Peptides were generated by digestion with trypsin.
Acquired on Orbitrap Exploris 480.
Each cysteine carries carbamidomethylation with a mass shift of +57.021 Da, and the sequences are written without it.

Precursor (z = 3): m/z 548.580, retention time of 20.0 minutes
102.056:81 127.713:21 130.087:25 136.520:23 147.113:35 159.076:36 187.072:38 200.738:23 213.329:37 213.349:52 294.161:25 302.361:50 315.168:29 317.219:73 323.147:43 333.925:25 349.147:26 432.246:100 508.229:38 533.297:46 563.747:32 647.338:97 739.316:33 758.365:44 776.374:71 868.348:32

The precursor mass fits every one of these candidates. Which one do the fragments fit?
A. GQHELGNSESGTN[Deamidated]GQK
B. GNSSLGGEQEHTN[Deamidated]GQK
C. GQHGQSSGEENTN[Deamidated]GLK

Answer: C
Counting the matched b and y ions gives 2 for A, 1 for B and 10 for C.

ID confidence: 0.99
Annotation: 147.113 [y(1)], 317.219 [y(3)], 432.246 [y(4)], 533.297 [y(5)], 647.338 [y(6)], 776.374 [y(7)], 323.147 [b(3)], 508.229 [b(5)], 739.316 [b(8)], 868.348 [b(9)], 130.087 [y(1)-17], 315.168 [y(6)-18^2], 758.365 [y(7)-18], 159.076 [internal-GE-28], 187.072 [internal-GE], 102.056 [Imm-E]